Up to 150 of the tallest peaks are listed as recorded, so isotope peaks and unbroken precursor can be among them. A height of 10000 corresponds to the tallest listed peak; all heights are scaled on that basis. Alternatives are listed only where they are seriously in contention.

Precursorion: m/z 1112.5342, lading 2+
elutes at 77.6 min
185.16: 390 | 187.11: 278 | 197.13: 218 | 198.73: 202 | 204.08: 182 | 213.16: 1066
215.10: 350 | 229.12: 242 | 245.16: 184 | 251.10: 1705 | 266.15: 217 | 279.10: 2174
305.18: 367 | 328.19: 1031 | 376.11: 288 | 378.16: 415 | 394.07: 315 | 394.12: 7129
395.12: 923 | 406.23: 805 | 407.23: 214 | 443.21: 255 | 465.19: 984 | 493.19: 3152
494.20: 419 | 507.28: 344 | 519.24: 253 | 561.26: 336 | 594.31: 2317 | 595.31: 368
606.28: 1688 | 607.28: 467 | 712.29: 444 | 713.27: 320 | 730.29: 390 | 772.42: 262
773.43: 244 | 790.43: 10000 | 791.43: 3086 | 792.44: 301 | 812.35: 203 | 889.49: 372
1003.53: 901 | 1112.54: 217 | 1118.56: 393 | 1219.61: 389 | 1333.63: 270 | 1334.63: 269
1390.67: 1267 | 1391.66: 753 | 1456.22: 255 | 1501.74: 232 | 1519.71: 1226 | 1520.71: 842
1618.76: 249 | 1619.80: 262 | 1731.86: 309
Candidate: DYDVLVEGNTDNVPVSTTSAK
Match confidence: high
Other possibilities: -
Modifications: none
Formula: C94H150N24O38
Precursor error: -0.2 ppm
Intensity explained: 92%
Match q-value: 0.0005
Stretches of unproven order: D1-Y2, P14-V15, S19-K21
Peaks accounted for: 185.16 int VL-CO, 187.11 int VS, 197.13 int VP, 213.16 int VL, 215.10 int DV, 229.12 int VE, 251.10 a2, 279.10 b2, 305.18 y3, 328.19 int DVL, 376.11 b3-H2O, 378.16 int YDV, 394.12 b3, 395.12 b3 13C, 406.23 y4, 407.23 y4 13C, 465.19 a4, 493.19 b4, 494.20 b4 13C, 507.28 y5, 594.31 y6, 595.31 y6 13C, 606.28 b5, 607.28 b5 13C, 772.42 y8-H2O, 773.43 y8-H2O 13C, 790.43 y8, 791.43 y8 13C, 792.44 y8 13C2, 889.49 y9, 1003.53 y10, 1112.54 prec^2, 1118.56 y11, 1219.61 y12, 1333.63 y13, 1334.63 y13 13C, 1390.67 y14, 1391.66 y14 13C, 1519.71 y15, 1520.71 y15 13C, 1618.76 y16, 1731.86 y17

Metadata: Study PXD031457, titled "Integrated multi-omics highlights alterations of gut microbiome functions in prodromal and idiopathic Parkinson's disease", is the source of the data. The sample: organism: human gut metagenome; material: feces. Proteolytic enzyme: trypsin. The data come from Q Exactive HF.